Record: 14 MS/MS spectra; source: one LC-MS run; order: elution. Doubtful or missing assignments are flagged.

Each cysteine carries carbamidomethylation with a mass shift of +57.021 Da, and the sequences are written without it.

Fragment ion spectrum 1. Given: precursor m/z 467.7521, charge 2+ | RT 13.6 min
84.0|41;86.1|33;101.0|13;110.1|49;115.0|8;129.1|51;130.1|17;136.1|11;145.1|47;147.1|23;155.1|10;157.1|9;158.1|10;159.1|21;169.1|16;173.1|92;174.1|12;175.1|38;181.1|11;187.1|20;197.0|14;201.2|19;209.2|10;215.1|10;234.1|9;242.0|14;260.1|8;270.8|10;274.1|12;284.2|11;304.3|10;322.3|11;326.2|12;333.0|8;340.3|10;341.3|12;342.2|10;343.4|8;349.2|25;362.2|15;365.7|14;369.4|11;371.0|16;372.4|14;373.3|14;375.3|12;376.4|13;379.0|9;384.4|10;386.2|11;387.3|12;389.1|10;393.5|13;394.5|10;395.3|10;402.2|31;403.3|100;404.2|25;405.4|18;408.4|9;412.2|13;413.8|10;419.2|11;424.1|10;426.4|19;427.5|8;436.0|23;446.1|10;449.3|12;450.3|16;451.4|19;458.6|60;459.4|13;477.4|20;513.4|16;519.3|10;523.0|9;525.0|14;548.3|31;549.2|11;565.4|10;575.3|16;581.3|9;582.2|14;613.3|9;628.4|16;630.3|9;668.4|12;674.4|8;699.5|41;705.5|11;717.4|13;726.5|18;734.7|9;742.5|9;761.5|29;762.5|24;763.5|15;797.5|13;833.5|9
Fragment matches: 175.1 y1 +R | 477.4 y5 | 548.3 y6 +A | 833.5 y9 +ATL | 173.1 b2 +TA | 274.1 b3 +T | 387.3 b4 +L | 155.1 b2-H2O | 742.5 b9-H2O | 145.1 a2 | 86.1 imm. L/I | 549.2 y6 13C
Match: TATLAGSTGR (moderate, 75%)

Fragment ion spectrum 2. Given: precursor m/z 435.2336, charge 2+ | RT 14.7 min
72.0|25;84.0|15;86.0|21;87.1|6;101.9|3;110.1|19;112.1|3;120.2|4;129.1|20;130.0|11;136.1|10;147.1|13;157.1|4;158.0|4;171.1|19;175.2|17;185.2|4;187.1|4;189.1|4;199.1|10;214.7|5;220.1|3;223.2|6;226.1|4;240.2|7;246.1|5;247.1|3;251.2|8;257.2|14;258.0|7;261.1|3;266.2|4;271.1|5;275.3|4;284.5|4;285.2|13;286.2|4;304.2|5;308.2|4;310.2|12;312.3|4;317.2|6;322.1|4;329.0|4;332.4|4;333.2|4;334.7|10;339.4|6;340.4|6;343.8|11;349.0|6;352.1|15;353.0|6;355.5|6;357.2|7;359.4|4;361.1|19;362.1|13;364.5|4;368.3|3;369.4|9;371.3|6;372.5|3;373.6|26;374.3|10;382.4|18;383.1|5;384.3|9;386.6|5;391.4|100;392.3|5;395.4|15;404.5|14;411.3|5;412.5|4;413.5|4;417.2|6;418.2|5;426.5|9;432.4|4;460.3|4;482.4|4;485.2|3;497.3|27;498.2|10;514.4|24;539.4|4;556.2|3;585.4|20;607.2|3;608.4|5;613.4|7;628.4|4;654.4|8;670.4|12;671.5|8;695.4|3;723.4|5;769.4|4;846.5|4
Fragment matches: -
Match: unassigned

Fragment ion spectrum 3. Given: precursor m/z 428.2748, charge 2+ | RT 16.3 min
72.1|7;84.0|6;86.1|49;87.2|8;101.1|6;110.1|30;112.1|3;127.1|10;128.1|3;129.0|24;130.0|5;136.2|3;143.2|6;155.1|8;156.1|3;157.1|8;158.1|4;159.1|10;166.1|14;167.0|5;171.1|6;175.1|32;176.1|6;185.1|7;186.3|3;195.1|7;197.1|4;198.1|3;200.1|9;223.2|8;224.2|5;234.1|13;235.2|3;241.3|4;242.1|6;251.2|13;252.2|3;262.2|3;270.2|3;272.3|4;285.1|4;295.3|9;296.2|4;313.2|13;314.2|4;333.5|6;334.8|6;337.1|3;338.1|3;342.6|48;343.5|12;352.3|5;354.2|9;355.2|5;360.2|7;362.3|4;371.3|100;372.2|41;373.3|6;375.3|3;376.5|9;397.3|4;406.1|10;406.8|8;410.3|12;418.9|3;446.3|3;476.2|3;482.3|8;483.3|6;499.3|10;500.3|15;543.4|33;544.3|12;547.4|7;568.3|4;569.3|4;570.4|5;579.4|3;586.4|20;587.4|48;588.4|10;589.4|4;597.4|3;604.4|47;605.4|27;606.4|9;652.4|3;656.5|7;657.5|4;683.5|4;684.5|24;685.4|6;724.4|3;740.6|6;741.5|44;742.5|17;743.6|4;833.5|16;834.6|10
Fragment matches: -
Match: no peptide assigned

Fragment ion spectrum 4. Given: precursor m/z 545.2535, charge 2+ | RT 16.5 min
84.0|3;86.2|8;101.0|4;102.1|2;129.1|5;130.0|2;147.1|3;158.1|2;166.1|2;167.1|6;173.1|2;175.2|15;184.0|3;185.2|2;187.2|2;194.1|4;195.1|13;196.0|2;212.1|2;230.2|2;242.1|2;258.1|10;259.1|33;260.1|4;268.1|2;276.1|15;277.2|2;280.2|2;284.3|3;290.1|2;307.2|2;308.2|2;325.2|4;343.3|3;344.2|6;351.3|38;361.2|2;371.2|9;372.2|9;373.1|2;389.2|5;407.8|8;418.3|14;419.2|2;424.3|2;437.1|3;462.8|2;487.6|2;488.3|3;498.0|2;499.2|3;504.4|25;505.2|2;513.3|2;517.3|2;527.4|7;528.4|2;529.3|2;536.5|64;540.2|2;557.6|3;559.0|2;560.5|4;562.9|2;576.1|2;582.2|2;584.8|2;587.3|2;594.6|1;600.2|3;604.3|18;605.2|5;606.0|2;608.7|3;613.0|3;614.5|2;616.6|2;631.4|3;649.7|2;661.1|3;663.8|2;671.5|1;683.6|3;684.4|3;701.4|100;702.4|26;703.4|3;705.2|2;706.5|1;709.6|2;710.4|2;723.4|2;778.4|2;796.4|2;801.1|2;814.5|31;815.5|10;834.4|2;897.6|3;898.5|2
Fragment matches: 175.2 y1 +R | 418.3 y4 +GAD | 604.3 y6 +GE | 701.4 y7 +P | 351.3 y7++ | 814.5 y8 +L | 407.8 y8++ | 276.1 b2 +QM(ox) | 389.2 b3 +L | 343.3 y3-H2O | 344.2 y3-NH3 | 684.4 y7-NH3 | 258.1 b2-H2O | 259.1 b2-NH3 | 371.2 b3-H2O | 101.0 a1 | 536.5 parent-H2O++ | 86.2 imm. L/I | 419.2 y4 13C | 605.2 y6 13C | 702.4 y7 13C | 815.5 y8 13C
Match: QM(ox)LPGEGADR (high, 95%)

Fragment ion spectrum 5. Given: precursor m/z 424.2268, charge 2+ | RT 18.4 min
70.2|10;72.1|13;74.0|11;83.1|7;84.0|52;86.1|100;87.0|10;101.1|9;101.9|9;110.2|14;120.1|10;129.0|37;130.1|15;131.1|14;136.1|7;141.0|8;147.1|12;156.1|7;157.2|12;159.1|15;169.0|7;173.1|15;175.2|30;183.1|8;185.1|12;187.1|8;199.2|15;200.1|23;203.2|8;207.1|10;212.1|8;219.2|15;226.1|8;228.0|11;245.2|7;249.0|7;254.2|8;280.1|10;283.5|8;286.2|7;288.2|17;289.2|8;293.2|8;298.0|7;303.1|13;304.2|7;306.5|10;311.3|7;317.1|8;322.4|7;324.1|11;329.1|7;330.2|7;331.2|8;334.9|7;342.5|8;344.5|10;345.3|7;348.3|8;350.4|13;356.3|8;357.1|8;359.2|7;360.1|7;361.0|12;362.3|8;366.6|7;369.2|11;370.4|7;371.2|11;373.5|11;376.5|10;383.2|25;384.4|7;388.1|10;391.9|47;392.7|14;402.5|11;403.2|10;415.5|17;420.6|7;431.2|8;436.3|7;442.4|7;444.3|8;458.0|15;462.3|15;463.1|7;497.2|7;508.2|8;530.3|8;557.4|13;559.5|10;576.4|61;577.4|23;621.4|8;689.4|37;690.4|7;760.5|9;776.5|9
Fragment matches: 175.2 y1 +R | 303.1 y2 +Q | 576.4 y4 +LC | 776.5 y6 +TV | 173.1 b2 +AT | 157.2 y1-H2O | 286.2 y2-NH3 | 254.2 b3-H2O | 415.5 parent-H2O++ | 72.1 imm. V | 86.1 imm. L/I | 577.4 y4 13C
Match: ATVLCQR (high, 85%)

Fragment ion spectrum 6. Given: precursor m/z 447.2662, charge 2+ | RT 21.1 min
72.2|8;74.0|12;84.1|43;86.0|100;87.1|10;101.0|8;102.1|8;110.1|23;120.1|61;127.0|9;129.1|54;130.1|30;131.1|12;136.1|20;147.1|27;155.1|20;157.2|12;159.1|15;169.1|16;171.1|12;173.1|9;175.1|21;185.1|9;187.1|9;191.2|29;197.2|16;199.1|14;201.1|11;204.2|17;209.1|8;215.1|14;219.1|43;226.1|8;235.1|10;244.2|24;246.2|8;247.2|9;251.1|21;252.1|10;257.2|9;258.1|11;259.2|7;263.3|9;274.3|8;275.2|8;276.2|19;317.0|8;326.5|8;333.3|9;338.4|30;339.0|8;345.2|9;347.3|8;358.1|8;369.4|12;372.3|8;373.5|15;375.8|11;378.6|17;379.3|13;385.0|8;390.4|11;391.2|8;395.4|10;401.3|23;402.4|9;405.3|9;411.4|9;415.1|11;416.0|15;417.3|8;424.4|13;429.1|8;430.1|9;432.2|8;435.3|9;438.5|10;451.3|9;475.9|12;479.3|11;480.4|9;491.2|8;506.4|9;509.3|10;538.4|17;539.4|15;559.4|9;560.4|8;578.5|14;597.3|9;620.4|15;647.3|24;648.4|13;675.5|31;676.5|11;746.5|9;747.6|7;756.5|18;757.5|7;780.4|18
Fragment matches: 147.1 y1 +K | 275.2 y2 +K | 479.3 y4 +GF | 578.5 y5 +V | 675.5 y6 +P | 746.5 y7 +A | 219.1 b2 +FA | 415.1 b4 +PV | 129.1 y1-H2O | 201.1 b2-H2O | 191.2 a2 | 438.5 parent-H2O++ | 72.2 imm. V | 676.5 y6 13C
Match: FAPVGFKK (high, 85%)

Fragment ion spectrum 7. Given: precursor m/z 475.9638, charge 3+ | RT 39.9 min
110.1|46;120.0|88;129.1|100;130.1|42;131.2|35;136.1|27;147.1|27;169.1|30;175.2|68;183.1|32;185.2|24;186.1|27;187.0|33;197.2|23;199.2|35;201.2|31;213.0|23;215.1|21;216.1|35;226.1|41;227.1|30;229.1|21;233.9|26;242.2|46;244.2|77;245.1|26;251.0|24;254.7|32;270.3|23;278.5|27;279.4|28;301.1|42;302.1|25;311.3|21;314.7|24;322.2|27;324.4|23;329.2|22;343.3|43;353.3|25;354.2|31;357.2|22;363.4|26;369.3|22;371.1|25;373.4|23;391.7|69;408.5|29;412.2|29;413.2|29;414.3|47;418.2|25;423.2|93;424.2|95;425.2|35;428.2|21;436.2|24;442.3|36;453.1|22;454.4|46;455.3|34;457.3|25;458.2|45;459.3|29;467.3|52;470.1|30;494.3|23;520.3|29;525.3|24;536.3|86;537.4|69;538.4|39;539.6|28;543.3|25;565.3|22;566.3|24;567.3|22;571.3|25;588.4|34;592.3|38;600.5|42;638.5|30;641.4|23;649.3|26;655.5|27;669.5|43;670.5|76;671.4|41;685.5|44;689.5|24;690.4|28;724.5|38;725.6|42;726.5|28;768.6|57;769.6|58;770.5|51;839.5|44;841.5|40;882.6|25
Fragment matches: -
Match: none found

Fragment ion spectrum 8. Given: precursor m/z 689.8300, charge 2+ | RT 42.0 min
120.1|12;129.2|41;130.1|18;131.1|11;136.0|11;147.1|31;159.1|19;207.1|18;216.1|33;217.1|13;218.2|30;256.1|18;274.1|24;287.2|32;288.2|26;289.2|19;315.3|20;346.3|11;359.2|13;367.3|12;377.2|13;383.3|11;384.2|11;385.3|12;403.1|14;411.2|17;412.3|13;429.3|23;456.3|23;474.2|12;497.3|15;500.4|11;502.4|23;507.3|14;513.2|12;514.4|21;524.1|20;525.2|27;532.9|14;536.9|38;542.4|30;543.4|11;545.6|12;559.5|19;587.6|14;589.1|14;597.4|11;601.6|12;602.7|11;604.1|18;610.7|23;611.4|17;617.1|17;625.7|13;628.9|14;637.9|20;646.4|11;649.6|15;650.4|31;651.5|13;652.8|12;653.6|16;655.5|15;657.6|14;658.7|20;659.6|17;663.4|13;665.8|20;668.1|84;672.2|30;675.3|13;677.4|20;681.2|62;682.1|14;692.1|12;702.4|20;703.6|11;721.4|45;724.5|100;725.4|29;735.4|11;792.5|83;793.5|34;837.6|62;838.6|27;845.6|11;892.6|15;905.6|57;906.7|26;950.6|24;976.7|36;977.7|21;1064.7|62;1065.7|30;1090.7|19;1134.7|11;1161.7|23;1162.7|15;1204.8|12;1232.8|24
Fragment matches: 147.1 y1 +K | 377.2 y3 +ET | 650.4 y5 +CI | 721.4 y6 +A | 792.5 y7 +A | 905.6 y8 +L | 976.7 y9 +A | 274.1 b3 +ADS | 403.1 b4 +E | 474.2 b5 +A | 129.2 y1-H2O | 359.2 y3-H2O | 256.1 b3-H2O | 385.3 b4-H2O | 456.3 b5-H2O | 159.1 a2 | 681.2 parent-H2O++ | 651.5 y5 13C | 793.5 y7 13C | 906.7 y8 13C | 977.7 y9 13C
Match: ADSEALAACIETK (very high, 98%)

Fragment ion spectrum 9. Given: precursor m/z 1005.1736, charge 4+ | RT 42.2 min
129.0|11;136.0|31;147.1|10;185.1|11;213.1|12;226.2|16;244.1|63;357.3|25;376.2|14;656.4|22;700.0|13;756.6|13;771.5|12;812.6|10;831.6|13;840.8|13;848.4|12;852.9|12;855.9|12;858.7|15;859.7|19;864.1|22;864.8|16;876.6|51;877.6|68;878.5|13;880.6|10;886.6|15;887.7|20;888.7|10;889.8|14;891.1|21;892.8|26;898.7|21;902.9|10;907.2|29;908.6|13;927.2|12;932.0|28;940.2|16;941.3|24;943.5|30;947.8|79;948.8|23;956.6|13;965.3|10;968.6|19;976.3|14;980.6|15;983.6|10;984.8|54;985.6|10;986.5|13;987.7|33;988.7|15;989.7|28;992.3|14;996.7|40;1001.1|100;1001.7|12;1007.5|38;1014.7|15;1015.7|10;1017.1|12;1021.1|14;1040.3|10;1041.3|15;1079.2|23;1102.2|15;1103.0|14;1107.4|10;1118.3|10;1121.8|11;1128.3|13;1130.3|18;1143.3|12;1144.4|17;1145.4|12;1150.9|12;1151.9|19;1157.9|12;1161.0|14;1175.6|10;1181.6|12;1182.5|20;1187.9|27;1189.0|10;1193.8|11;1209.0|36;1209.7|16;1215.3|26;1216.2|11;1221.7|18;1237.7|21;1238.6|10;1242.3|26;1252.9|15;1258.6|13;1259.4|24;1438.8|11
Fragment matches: -
Match: unidentified

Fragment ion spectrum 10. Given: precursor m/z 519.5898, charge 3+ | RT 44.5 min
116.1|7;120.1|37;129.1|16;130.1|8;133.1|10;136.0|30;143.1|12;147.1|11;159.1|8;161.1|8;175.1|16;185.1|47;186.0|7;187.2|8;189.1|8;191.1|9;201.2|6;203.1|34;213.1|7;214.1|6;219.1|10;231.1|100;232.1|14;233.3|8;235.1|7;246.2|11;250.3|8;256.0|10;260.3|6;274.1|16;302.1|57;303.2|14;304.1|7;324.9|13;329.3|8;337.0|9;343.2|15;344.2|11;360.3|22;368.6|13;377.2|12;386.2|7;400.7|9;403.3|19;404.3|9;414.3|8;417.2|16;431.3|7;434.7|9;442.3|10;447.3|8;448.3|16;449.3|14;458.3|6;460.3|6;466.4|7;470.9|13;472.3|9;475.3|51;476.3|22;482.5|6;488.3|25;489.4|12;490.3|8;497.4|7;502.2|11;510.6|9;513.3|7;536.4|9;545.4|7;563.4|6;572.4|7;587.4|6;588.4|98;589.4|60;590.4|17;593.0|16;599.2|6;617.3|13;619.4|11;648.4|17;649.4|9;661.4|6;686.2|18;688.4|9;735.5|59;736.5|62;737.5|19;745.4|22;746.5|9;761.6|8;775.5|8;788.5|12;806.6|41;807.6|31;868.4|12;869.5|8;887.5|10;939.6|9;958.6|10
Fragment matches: 175.1 y1 +R | 360.3 y3 +AN | 488.3 y4 +K | 617.3 y5 +E | 185.1 b2 +AL | 256.0 b3 +A | 648.4 b6 +MFN | 324.9 b6++ | 470.9 b8++ +YE | 343.2 y3-NH3 | 120.1 imm. F | 136.0 imm. Y | 649.4 b6 13C
Match: ALAMFNYEEKANR (moderate, 80%)

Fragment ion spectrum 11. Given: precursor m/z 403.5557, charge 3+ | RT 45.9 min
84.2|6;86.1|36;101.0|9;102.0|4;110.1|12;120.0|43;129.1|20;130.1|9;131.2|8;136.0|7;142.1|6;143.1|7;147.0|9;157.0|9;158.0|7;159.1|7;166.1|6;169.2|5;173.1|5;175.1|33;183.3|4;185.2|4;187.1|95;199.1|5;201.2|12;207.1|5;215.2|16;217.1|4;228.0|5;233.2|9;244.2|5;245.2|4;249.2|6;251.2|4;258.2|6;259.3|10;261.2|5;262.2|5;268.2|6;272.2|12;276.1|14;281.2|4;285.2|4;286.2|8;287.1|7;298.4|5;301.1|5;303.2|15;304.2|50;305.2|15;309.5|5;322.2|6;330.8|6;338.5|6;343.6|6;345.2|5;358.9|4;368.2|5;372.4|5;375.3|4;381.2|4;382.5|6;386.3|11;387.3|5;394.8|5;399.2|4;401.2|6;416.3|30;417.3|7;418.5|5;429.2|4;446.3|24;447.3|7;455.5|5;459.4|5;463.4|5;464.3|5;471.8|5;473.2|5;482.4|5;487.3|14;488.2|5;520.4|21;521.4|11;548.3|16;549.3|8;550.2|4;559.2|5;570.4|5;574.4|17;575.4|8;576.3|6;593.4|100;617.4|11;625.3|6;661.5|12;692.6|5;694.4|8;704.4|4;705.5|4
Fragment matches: 175.1 y1 +R | 303.2 y2 +Q | 416.3 y3 +L | 487.3 y4 +A | 574.4 y5 +S | 661.5 y6 +S | 304.2 b2 +RF | 401.2 b3 +P | 201.2 b3++ | 548.3 b4 +F | 157.0 y1-H2O | 129.1 a1 | 276.1 a2 | 86.1 imm. L/I | 120.0 imm. F | 417.3 y3 13C | 488.2 y4 13C | 575.4 y5 13C
Match: RFPFSSALQR (very high, 98%)

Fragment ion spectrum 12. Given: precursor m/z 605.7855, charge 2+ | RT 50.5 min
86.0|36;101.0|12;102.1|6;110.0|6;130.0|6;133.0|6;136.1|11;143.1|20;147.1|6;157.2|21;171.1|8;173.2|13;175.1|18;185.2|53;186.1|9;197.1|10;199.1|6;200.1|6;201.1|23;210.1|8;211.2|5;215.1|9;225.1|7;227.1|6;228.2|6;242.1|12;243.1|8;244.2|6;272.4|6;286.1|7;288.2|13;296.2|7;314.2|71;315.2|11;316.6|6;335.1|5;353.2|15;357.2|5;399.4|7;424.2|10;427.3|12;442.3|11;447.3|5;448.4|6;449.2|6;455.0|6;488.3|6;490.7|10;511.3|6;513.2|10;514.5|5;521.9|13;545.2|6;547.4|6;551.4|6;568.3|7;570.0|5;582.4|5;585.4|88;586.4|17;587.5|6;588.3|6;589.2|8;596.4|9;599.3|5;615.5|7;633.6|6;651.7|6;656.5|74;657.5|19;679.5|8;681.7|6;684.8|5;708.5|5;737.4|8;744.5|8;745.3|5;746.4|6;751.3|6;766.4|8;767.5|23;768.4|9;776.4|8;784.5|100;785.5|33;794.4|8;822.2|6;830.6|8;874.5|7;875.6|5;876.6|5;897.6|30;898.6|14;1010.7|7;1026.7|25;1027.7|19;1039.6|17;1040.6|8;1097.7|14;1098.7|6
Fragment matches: -
Match: no confident match

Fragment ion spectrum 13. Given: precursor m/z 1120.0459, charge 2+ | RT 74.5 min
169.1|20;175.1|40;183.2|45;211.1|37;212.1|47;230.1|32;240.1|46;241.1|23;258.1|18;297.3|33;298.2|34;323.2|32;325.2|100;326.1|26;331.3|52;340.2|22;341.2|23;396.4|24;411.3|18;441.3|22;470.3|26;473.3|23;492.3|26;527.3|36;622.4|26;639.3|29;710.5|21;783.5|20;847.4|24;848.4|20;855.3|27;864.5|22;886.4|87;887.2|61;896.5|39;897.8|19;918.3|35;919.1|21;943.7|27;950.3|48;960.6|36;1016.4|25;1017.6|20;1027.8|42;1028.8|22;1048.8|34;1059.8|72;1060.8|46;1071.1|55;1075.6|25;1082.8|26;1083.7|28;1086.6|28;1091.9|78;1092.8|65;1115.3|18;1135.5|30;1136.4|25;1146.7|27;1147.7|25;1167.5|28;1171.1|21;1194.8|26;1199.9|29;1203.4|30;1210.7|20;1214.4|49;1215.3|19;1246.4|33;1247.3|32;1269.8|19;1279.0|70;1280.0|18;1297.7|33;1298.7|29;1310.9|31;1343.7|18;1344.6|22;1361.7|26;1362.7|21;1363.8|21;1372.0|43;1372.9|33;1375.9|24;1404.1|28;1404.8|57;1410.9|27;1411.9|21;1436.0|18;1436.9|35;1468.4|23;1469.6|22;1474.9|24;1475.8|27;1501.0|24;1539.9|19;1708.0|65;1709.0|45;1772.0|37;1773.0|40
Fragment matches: -
Match: not identified

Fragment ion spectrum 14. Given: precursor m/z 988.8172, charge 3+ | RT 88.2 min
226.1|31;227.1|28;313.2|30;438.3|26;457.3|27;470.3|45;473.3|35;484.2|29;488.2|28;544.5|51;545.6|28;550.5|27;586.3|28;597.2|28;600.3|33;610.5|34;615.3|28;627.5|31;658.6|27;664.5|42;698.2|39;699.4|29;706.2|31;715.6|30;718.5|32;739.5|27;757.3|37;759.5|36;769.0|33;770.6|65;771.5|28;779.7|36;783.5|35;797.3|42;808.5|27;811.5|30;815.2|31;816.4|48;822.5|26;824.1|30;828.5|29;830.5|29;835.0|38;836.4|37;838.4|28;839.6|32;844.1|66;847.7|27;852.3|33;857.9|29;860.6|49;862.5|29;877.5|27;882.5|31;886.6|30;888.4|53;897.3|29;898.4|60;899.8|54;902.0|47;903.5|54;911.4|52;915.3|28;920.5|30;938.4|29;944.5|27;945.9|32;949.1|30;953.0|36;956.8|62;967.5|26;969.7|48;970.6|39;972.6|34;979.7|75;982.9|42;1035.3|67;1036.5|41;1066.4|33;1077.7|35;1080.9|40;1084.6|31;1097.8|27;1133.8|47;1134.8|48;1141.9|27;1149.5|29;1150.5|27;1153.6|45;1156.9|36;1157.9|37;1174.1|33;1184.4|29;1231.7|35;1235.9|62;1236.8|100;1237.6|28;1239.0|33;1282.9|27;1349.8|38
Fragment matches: -
Match: no peptide assigned

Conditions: The sample is from Toxoplasma gondii. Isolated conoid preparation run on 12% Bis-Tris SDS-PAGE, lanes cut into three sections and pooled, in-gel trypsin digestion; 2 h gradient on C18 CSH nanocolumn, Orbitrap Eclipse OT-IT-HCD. The proteins had been digested by trypsin. The instrument in this experiment was Orbitrap Eclipse. Fragment masses are of low resolution, good to about 0.5 m/z.